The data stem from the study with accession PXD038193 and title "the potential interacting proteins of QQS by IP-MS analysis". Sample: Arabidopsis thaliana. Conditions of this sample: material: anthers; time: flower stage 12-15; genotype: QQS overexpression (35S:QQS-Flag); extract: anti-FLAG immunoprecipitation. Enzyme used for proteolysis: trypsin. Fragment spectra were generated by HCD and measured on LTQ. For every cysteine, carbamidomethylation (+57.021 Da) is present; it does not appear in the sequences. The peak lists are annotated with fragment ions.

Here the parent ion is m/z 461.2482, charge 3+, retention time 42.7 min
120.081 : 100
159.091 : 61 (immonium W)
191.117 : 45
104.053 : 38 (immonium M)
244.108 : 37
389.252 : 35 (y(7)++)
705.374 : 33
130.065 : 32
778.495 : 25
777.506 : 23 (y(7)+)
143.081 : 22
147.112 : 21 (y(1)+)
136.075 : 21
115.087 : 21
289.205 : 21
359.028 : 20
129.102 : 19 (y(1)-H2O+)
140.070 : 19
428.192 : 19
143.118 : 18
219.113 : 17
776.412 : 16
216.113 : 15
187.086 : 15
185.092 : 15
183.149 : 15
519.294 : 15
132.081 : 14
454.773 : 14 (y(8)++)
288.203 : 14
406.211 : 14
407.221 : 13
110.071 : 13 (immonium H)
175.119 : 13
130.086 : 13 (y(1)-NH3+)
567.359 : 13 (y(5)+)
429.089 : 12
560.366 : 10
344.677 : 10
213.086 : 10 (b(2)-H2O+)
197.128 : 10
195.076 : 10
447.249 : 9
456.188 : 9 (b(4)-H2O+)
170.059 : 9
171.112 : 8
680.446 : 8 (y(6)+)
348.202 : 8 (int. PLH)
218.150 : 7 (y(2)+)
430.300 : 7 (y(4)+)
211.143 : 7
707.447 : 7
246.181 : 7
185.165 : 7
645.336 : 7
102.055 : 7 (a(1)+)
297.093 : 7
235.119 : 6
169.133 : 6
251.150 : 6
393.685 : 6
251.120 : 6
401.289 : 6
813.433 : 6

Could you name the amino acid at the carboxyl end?
Lysine (K)

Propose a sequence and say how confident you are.
#1 ETGWMPLHIVAK [99%]
Probably mixed in: FAWLCVK (2+), giving 219.113 = b(2)+, 246.181 = y(2)+, 406.211 = y(3)+, 519.294 = y(4)+, 705.374 = y(5)+, 776.412 = y(6)+